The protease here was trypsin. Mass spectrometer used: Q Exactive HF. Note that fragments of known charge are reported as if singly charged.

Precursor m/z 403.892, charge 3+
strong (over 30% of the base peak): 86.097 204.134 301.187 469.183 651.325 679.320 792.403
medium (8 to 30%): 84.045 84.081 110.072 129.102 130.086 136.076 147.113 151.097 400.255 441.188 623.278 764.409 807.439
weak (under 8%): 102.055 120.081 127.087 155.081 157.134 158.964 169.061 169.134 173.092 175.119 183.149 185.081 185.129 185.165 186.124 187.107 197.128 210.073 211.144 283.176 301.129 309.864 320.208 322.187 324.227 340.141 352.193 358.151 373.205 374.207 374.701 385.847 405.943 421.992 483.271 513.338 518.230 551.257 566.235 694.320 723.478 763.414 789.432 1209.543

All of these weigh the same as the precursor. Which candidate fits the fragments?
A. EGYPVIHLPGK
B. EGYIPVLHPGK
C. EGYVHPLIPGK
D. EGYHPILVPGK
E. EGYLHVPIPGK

D fits best.

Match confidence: high
Peak assignments: y1 = 147.11; y2 = 204.13; y3 = 301.19; y3(2+) = 151.10; y4 = 400.26; y5 = 513.34; y7 = 723.48; y1-18 = 129.10; y1-17 = 130.09; y2-18 = 186.12; y2-17 = 187.11; y3-18 = 283.18; b2-18 = 169.06; b4-18 = 469.18; b5-18 = 566.24; b6-18 = 679.32; b7-18 = 792.40; a1 = 102.06; PG-28 internal = 127.09; PG internal = 155.08; VP-28 internal = 169.13; PI-28 internal = 183.15; VP internal = 197.13; PI internal = 211.14; YH internal = 301.13; PIL internal = 324.23; GYH internal = 358.15; imm. E-18 = 84.05; imm. K-17 = 84.08; imm. L/I = 86.10; imm. H = 110.07; imm. Y = 136.08